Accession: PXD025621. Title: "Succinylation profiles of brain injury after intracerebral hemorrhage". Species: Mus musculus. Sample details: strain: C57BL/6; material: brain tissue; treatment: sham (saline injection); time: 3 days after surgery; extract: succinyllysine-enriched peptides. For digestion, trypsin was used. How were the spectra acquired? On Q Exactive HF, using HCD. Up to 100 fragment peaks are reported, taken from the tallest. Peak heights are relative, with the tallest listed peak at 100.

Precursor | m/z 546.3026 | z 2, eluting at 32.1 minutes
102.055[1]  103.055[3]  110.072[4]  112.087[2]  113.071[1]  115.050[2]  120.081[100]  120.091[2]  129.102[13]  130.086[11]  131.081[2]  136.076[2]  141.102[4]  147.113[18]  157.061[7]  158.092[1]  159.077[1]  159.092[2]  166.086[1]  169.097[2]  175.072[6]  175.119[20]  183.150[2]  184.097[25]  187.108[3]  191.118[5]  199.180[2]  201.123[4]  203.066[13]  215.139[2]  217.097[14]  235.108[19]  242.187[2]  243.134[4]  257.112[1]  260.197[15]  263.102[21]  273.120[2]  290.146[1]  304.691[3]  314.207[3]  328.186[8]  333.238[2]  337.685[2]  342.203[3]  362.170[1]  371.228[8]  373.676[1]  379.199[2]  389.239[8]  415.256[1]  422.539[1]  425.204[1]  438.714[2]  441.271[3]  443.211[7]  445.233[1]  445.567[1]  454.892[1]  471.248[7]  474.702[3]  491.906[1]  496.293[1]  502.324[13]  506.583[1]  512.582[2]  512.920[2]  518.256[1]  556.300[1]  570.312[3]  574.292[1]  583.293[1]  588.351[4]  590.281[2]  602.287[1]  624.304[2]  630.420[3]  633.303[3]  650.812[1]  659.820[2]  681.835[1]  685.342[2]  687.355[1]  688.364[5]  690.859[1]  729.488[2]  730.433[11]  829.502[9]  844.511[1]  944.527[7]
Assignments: immonium E at 102.055; immonium F at 120.081; y1-H2O at 129.102; y1-NH3 at 130.086; y1 at 147.113; internal-IE-CO at 215.139; a2 at 235.108; y2-H2O at 242.187; internal-IE at 243.134; y2 at 260.197; b2 at 263.102; internal-K[Succinyl]I-CO at 314.207; internal-VK[Succinyl] at 328.186; internal-K[Succinyl]I at 342.203; b3 at 362.170; y3-H2O at 371.228; y3 at 389.239; y6²⁺ at 415.256; internal-VK[Succinyl]I at 441.271; internal-DVK[Succinyl] at 443.211; y4 at 502.324; internal-DVK[Succinyl]I at 556.300; internal-VK[Succinyl]IE at 570.312; b4 at 590.281; y5 at 730.433; y6 at 829.502; y7 at 944.527
Likeliest peptide: FDVK[Succinyl]IEIK
Confidence: firm, 99%
Molecular formula: C51H82N10O16
Precursor error: -0.3 ppm
Bonds covered: 7 of 7
From protein: Sodium/potassium-transporting ATPase subunit beta-1 (Atp1b1, P14094)
Location: 296-303
Taxon: Mus musculus
Precursor neutral mass: 1090.591 Da